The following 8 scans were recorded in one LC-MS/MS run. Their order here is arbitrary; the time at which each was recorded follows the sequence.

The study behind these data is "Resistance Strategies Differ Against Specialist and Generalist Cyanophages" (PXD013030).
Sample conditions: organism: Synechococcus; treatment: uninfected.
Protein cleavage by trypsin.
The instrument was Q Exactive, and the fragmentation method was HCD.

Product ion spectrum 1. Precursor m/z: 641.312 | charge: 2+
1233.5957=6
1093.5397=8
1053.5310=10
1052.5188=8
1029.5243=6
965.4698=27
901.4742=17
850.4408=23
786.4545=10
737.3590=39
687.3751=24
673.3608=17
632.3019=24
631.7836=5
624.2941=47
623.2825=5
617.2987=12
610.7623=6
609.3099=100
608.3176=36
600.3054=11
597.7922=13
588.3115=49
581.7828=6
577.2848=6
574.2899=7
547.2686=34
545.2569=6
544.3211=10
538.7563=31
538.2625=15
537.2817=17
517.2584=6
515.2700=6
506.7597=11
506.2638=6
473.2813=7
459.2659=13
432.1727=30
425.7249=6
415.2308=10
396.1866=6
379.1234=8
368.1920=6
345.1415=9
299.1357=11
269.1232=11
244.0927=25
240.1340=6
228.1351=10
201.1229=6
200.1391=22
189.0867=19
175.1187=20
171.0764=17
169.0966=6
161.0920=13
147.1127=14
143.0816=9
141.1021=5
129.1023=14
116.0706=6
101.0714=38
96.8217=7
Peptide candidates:
  STQDLEASM[Oxidation]RK	probable, 90%
Marked peaks:
precursor-CH4SO 2+	609.3099
y6	737.3590
immonium Q	101.0714
y5	608.3176
y9 2+	547.2686
y9-NH3 2+	538.7563
b4	432.1727
y8	965.4698
precursor-H2O 2+	632.3019
y7	850.4408
b2	189.0867
y6-CH4SO	673.3608
b2-H2O	171.0764
y8-CH4SO	901.4742
y4	537.2817
y9-H2O 2+	538.2625
y1-H2O	129.1023
y1	147.1127
a2	161.0920
y10 2+	597.7922
b3-H2O	299.1357
y5-CH4SO	544.3211
TQD internal	345.1415
y9	1093.5397
y4-CH4SO	473.2813
y9-CH4SO 2+	515.2700
a5	517.2584
b5	545.2569
y7 2+	425.7249
y9-CH4SO	1029.5243
RT (min): 45.2

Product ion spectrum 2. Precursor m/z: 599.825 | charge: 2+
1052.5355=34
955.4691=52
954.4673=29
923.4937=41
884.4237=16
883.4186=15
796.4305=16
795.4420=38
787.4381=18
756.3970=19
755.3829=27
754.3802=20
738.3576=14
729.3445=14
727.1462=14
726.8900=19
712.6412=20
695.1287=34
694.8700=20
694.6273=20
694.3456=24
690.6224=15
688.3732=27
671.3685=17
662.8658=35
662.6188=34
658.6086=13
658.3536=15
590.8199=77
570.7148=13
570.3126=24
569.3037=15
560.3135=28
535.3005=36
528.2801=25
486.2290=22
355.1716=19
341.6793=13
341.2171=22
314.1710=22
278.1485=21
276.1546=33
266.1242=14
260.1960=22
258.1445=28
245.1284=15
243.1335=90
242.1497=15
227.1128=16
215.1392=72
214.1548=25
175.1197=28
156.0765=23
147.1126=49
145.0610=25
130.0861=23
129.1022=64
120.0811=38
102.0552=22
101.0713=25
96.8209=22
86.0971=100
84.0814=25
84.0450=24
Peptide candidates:
  ERLEGPLQEK	secure, 99%
Marked peaks:
immonium L/I	86.0971
precursor-H2O 2+	590.8199
y1-H2O	129.1022
y1	147.1126
b8	923.4937
b7	795.4420
y9 2+	535.3005
b9	1052.5355
y2	276.1546
y2-H2O	258.1445
b4	528.2801
immonium Q	101.0713
immonium K-NH3	84.0814
immonium E-H2O	84.0450
y1-NH3	130.0861
a1	102.0552
y6	671.3685
b6 2+	341.6793
RT (min): 66.1

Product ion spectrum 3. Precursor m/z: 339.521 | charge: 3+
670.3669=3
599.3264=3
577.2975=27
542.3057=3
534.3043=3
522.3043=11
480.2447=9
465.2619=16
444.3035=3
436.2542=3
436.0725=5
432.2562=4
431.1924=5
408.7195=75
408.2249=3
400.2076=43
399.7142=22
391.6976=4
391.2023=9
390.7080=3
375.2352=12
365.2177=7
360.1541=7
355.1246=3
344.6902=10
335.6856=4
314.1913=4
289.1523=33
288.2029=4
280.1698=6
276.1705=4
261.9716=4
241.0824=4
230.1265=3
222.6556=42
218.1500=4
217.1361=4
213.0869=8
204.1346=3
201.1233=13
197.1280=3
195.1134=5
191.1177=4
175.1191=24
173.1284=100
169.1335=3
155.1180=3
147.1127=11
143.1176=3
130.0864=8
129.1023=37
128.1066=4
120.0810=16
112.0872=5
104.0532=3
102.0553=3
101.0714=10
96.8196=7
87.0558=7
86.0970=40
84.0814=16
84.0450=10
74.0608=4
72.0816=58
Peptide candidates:
  SLQEDLRR	secure, 99%
Marked peaks:
a2	173.1284
y6 2+	408.7195
y6-NH3 2+	400.2076
y3 2+	222.6556
immonium L/I	86.0970
y1	175.1191
y6-H2O 2+	399.7142
y7 2+	465.2619
b2	201.1233
y5 2+	344.6902
immonium Q	101.0714
immonium E-H2O	84.0450
y4 2+	280.1698
immonium R-NH3	112.0872
y5-H2O 2+	335.6856
y2-NH3	314.1913
y4-NH3	542.3057
y5-H2O	670.3669
immonium E	102.0553
y3	444.3035
RT (min): 64.1

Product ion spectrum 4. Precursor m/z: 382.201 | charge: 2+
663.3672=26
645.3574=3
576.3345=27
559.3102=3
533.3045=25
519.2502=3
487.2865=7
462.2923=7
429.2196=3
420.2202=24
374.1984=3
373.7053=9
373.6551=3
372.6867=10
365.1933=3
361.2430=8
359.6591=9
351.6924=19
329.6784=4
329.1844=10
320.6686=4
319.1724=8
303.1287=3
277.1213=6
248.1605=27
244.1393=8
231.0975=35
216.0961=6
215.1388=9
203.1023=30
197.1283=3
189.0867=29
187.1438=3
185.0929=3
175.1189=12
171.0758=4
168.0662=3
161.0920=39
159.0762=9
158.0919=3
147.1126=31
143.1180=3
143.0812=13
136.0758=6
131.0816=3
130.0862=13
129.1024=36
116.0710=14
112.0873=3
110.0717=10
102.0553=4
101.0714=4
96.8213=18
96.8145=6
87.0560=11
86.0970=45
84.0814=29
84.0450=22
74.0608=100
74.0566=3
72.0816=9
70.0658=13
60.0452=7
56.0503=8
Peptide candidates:
  TEITGSR	probable, 95%
Marked peaks:
a1	74.0608
immonium L/I	86.0970
b2	231.0975
a2	203.1023
y5	533.3045
y4	420.2202
immonium E-H2O	84.0450
y1	175.1189
y3	319.1724
y2-H2O	244.1393
immonium S	60.0452
immonium E	102.0553
immonium R-NH3	112.0873
y1-NH3	158.0919
Likely also present: TSNTITK, 2+, precursor 382.71. Ions: y1 147.1126, b2 189.0867, y2 248.1605, b3 303.1287, y3 361.2430, y4 462.2923, y5 576.3345, y6 663.3672
RT (min): 32.2

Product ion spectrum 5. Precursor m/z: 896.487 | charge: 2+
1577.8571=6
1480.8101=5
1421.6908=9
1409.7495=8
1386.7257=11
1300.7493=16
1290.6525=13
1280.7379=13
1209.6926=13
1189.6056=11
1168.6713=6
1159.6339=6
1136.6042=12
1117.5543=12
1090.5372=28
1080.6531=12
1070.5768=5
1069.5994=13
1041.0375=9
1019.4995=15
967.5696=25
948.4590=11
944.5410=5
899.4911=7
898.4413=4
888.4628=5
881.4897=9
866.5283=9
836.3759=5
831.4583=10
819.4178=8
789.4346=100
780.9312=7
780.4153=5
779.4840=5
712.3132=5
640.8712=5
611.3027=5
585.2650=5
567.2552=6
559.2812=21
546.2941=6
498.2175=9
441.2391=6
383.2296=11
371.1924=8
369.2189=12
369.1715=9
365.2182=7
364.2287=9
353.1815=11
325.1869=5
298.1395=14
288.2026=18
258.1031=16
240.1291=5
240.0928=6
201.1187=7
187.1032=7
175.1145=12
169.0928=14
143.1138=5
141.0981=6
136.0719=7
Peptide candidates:
  DVPAEAEITSHQLLLR	secure, 99%
Marked peaks:
y14 2+	789.4346
y8	967.5696
y2	288.2026
PAE internal	298.1395
y11	1280.7379
y10	1209.6926
y9	1080.6531
PAEAE internal	498.2175
y7	866.5283
y12	1409.7495
y14-NH3 2+	780.9312
y14	1577.8571
y14-H2O 2+	780.4153
b7	712.3132
y6	779.4840
PAEAEI internal	611.3027
y11 2+	640.8712
y13	1480.8101
RT (min): 163.1

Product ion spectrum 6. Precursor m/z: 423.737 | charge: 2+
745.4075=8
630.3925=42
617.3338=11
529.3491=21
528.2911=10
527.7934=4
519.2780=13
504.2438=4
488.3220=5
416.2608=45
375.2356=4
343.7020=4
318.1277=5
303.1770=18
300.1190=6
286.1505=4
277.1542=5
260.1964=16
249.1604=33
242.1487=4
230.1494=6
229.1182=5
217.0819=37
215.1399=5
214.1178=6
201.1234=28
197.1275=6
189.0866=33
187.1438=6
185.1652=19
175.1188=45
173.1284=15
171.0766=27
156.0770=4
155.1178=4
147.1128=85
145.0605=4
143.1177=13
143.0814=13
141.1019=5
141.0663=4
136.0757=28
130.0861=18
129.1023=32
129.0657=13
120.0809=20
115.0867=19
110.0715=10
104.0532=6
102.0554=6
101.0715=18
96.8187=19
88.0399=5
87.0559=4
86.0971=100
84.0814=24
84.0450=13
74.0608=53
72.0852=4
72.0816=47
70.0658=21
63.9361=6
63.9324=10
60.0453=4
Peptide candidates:
  TDTLLQR	secure, 99%
Marked peaks:
immonium L/I	86.0971
a1	74.0608
y3	416.2608
y1	175.1188
y5	630.3925
b2	217.0819
a2	189.0866
y4	529.3491
y2	303.1770
immonium Q	101.0715
immonium Q-NH3	84.0450
b3-H2O	300.1190
immonium D	88.0399
b3	318.1277
y2-NH3	286.1505
RT (min): 64.4

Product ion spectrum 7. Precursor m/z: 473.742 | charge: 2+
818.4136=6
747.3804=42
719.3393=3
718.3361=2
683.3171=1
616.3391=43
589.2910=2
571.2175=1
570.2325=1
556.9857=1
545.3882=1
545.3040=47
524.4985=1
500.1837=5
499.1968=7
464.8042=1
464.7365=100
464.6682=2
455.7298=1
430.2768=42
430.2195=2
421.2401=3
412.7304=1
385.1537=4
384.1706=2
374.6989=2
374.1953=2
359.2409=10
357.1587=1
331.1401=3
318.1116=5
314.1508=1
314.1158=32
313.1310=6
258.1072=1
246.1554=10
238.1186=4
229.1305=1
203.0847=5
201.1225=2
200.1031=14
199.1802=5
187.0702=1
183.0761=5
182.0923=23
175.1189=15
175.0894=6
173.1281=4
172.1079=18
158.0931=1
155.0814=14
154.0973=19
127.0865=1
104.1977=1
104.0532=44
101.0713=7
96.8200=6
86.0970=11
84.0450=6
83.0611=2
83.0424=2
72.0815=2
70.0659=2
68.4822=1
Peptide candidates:
  QAMADALAR	secure, 99%
Marked peaks:
precursor-H2O 2+	464.7365
y5	545.3040
immonium M	104.0532
y6	616.3391
y4	430.2768
y7	747.3804
b3-NH3	314.1158
b2-H2O	182.0923
a2	172.1079
y1	175.1189
b2	200.1031
immonium L/I	86.0970
y2	246.1554
y3	359.2409
a1	101.0713
b5-H2O	499.1968
b3-H2O	313.1310
AM-CO internal	175.0894
immonium Q-NH3	84.0450
y8	818.4136
MAD internal	318.1116
b2-NH3	183.0761
b5-NH3	500.1837
AM internal	203.0847
b4-NH3	385.1537
b3	331.1401
b4-H2O	384.1706
y7 2+	374.1953
AD internal	187.0702
ADA internal	258.1072
y2-NH3	229.1305
b6-H2O	570.2325
b6-NH3	571.2175
b7-H2O	683.3171
y1-NH3	158.0931
RT (min): 71.0

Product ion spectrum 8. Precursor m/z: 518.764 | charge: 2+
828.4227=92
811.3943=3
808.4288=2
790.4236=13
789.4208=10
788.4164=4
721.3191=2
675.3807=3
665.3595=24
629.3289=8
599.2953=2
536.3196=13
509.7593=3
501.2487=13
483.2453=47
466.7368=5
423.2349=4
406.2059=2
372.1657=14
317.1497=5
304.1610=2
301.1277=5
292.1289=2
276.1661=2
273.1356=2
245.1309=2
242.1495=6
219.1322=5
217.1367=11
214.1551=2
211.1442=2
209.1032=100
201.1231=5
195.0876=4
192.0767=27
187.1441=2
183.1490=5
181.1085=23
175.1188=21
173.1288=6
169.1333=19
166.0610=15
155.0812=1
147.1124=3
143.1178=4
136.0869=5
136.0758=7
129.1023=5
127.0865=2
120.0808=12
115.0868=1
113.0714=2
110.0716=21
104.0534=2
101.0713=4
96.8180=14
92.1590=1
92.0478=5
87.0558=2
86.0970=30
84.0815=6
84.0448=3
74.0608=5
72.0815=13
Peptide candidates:
  AHYELFTR	secure, 99%
Marked peaks:
b2	209.1032
y6	828.4227
y7 2+	483.2453
immonium L/I	86.0970
y5	665.3595
a2	181.1085
immonium H	110.0716
y1	175.1188
b3	372.1657
y4	536.3196
immonium F	120.0808
immonium Y	136.0758
HY internal	301.1277
immonium T	74.0608
y3	423.2349
precursor-H2O 2+	509.7593
immonium E-H2O	84.0448
y6-NH3	811.3943
HY-CO internal	273.1356
y3-NH3	406.2059
y2	276.1661
RT (min): 94.7